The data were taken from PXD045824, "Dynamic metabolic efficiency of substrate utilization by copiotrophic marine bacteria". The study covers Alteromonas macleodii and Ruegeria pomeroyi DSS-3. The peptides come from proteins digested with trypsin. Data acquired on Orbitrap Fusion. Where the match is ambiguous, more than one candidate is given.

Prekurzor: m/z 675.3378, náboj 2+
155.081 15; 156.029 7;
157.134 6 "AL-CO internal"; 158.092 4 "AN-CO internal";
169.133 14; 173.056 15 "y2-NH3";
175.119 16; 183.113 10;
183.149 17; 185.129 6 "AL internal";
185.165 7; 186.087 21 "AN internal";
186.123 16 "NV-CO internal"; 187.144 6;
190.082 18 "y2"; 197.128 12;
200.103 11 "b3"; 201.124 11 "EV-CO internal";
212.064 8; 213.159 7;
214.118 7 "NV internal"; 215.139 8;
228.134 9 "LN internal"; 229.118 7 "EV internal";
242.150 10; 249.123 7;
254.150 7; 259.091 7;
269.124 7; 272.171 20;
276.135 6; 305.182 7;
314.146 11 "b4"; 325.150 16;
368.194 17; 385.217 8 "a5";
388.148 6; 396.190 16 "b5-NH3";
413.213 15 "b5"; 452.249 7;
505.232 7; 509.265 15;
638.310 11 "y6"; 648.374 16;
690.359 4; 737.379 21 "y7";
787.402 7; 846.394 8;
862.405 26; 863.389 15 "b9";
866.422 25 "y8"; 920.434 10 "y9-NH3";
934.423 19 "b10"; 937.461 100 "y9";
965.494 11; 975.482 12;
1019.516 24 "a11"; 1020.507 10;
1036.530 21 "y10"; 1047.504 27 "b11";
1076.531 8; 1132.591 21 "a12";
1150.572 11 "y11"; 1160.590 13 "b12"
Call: GAANVAEVEALLNG plus a sodium ion in place of a proton (+21.982 Da), site not determined
Confidence: 90%
Neutral mass: 1348.661 Da